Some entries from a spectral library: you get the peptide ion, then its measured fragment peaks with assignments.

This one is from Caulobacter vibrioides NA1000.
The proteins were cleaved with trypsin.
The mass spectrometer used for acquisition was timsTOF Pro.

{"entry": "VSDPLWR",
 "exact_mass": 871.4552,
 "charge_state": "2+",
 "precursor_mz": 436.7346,
 "mz": [227.104, 229.108, 231.133, 231.155, 237.123, 246.122, 282.111, 284.141, 287.174, 298.033, 300.155, 300.169, 310.105, 326.176, 327.145, 343.189, 344.174, 361.191, 362.200, 365.819, 371.185, 379.212, 385.197, 397.229, 405.214, 421.703, 439.114, 439.241, 446.225, 458.254, 467.096, 474.290, 480.182, 483.275, 484.282, 485.262, 511.305, 529.289, 537.280, 544.310, 548.289, 553.306, 554.275, 559.282, 561.332, 571.335, 576.338, 603.273, 605.375, 621.163, 630.330, 631.595, 667.368, 669.333, 686.360, 689.422, 725.333, 726.383, 731.385, 759.391, 773.390, 784.385],
 "abundance": [15, 10, 15, 21, 12, 14, 13, 10, 21, 17, 11, 11, 13, 17, 37, 12, 38, 12, 19, 17, 15, 12, 12, 29, 13, 26, 11, 17, 13, 16, 15, 71, 11, 11, 11, 15, 14, 15, 11, 14, 12, 124, 15, 16, 14, 999, 15, 21, 11, 11, 16, 13, 12, 14, 130, 12, 15, 11, 13, 18, 230, 17],
 "ion": ["", "", "", "", "", "", "", "", "", "", "", "LW internal", "", "", "", "y2-H2O", "y2-NH3", "", "", "", "", "", "", "", "", "", "", "", "", "", "", "y3", "", "", "", "", "", "", "", "", "", "", "", "", "", "y4", "", "", "", "", "", "", "", "y5-NH3", "y5", "", "", "", "", "", "y6", ""]}
Chance of being right: 99%